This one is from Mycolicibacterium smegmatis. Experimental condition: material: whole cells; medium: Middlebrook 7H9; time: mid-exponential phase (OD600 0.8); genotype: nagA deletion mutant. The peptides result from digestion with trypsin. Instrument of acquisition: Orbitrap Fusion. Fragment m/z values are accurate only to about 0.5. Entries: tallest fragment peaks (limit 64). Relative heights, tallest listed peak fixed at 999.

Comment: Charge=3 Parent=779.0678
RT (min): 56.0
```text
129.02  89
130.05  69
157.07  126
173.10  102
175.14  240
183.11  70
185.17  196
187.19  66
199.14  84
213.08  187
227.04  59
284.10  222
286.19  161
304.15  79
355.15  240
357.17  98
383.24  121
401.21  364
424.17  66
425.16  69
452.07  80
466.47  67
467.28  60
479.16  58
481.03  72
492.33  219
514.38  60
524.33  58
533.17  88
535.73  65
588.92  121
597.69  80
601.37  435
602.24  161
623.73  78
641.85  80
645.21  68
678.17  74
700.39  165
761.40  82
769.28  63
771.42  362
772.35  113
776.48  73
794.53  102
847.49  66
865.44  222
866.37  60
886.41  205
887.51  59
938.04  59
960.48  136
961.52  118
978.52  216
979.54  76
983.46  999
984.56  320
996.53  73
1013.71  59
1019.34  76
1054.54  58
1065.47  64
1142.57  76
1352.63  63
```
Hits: {"LATIGNHSALSESAPDAVSIPER": 0.99}
Calculated mass: 2334.1816 Da | Precursor error: +0.0 ppm | Cleavages seen: 16 of 22 | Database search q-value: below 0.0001 | Observed mass: 2334.182 Da | Order not fixed by the main ion series: L1-A2, I4-S8, E12-S13
Ions assigned:
157.07	y1-H2O or a2
175.14	y1
185.17	b2
286.19	b3
304.15	y2
383.24	y3-H2O
401.21	y3
492.33	y9++
514.38	y4
524.33	b11-H2O++
533.17	b11++
588.92	b12-H2O++
601.37	y5
602.24	y5 iso1
700.39	y6
771.42	y7
772.35	y7 iso1
776.48	b8-H2O
794.53	b8
847.49	b9-H2O
865.44	b9
866.37	b9 iso1
886.41	y8
887.51	y8 iso1
978.52	b10
979.54	b10 iso1
983.46	y9
984.56	y9 iso1
1054.54	y10
1065.47	b11
1352.63	b14